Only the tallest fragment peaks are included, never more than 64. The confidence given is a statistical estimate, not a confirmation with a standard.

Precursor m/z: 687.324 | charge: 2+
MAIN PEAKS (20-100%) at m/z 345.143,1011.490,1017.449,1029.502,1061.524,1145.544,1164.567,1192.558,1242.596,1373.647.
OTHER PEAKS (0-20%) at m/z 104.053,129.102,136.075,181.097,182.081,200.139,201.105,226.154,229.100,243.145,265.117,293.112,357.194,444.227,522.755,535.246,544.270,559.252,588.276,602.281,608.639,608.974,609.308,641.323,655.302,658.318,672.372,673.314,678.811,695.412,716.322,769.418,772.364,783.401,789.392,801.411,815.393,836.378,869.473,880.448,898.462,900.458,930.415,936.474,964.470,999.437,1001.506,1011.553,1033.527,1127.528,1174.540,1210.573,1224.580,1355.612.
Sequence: MPKSDVNKEYY, probability 99%
Modifications: none
Molecular formula: C61H92N14O20S
Share of listed intensity explained: 65%
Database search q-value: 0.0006
From protein: Pre-mRNA-splicing factor RBM22 (RBM22, Q9NW64)
Measured neutral mass: 1372.633 Da
Residues whose order the peaks leave open: none
Peak identities: {"104.053": "imm(M)", "136.075": "imm(Y)", "182.081": "y1", "201.105": "a2", "226.154": "int. PK", "229.100": "b2", "243.145": "int. NK", "265.117": "int. EY-CO", "293.112": "int. EY", "345.143": "y2", "357.194": "b3", "444.227": "b4", "535.246": "int. NKEY", "559.252": "b5", "588.276": "b10-NH3²⁺", "602.281": "y4", "641.323": "int. PKSDVN", "658.318": "b6", "678.811": "prec-NH3²⁺", "716.322": "y5", "772.364": "b7", "815.393": "y6", "900.458": "b8", "930.415": "y7", "999.437": "y8-H2O", "1001.506": "a9", "1011.490": "b9-H2O", "1017.449": "y8", "1029.502": "b9", "1127.528": "y9-H2O", "1145.544": "y9", "1164.567": "a10", "1192.558": "b10", "1224.580": "y10-H2O", "1242.596": "y10"}

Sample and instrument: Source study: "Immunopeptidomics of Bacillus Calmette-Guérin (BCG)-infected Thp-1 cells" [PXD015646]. Protease: none. Mass spectrometer: Orbitrap Fusion Lumos.